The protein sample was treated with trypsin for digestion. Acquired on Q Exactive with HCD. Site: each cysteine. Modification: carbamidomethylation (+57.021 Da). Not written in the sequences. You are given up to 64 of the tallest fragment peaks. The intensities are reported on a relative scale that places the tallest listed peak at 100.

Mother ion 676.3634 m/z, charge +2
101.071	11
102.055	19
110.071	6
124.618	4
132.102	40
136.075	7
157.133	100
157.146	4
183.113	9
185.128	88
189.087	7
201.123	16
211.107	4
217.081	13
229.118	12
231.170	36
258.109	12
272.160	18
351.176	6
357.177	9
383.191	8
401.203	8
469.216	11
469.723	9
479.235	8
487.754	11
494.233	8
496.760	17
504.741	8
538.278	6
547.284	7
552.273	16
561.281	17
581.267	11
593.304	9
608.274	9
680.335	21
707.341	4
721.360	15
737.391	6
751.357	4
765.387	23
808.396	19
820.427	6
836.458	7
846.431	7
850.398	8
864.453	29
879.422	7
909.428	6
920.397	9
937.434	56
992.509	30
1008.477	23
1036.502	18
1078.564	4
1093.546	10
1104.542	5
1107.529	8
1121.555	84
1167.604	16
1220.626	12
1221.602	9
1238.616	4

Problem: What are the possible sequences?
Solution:
#1 LASELNHVQEVL (confident, 99%)

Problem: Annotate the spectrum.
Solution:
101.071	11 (immonium Q)
102.055	19 (immonium E)
110.071	6 (immonium H)
124.618	4 (n/a)
132.102	40 (y_1)
136.075	7 (n/a)
157.133	100 (a_2)
157.146	4 (n/a)
183.113	9 (n/a)
185.128	88 (b_2)
189.087	7 (int SE-CO)
201.123	16 (int EV-CO)
211.107	4 (int EV-H2O)
217.081	13 (int SE)
229.118	12 (int EV)
231.170	36 (y_2)
258.109	12 (int QE)
272.160	18 (b_3)
351.176	6 (int NHV)
357.177	9 (int ELN)
383.191	8 (n/a)
401.203	8 (b_4)
469.216	11 (n/a)
469.723	9 (n/a)
479.235	8 (int NHVQ)
487.754	11 (b_9-H2O 2+)
494.233	8 (int ELNH)
496.760	17 (b_9 2+)
504.741	8 (n/a)
538.278	6 (n/a)
547.284	7 (n/a)
552.273	16 (b_10-H2O 2+)
561.281	17 (b_10 2+)
581.267	11 (n/a)
593.304	9 (n/a)
608.274	9 (n/a)
680.335	21 (n/a)
707.341	4 (n/a)
721.360	15 (n/a)
737.391	6 (a_7)
751.357	4 (n/a)
765.387	23 (b_7)
808.396	19 (n/a)
820.427	6 (y_7-H2O)
836.458	7 (a_8)
846.431	7 (n/a)
850.398	8 (n/a)
864.453	29 (b_8)
879.422	7 (n/a)
909.428	6 (n/a)
920.397	9 (n/a)
937.434	56 (n/a)
992.509	30 (b_9)
1008.477	23 (n/a)
1036.502	18 (n/a)
1078.564	4 (n/a)
1093.546	10 (n/a)
1104.542	5 (n/a)
1107.529	8 (n/a)
1121.555	84 (b_10)
1167.604	16 (y_10)
1220.626	12 (b_11)
1221.602	9 (y_11-NH3)
1238.616	4 (n/a)